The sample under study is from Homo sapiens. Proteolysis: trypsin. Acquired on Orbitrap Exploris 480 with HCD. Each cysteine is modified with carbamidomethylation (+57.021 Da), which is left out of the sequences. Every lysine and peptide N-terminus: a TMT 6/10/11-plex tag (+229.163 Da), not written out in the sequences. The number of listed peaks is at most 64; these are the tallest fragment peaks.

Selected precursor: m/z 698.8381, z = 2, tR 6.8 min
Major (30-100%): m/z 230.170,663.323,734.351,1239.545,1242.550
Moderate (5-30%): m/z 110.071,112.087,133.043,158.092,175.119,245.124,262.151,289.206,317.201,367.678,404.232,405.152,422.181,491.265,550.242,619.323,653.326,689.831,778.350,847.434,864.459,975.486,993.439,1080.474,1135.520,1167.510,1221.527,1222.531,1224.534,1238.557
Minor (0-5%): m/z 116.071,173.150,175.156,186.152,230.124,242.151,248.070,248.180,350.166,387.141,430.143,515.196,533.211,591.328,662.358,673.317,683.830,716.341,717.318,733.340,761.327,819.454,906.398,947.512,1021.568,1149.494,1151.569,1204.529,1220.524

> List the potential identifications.
SSSQDLQCSR (confidence 99%)

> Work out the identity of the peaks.
Imm-R-NH3 112.087, Imm-C(cam) 133.043, y1-NH3 158.092, y1 175.119, cleaved tag 230.170, internal LQ 242.151, y2-NH3 245.124, internal CS 248.070, y2 262.151, a1 289.206, b1 317.201, b2 404.232, y3-NH3 405.152, y3 422.181, b3 491.265, y4-NH3 533.211, y4 550.242, a4 591.328, b4 619.323, y5 663.323, precursor-H2O²⁺ 689.831, b5-H2O 716.341, b5-NH3 717.318, b5 734.351, y6-NH3 761.327, y6 778.350, b6 847.434, b7 975.486, y8 993.439, y9 1080.474, b8 1135.520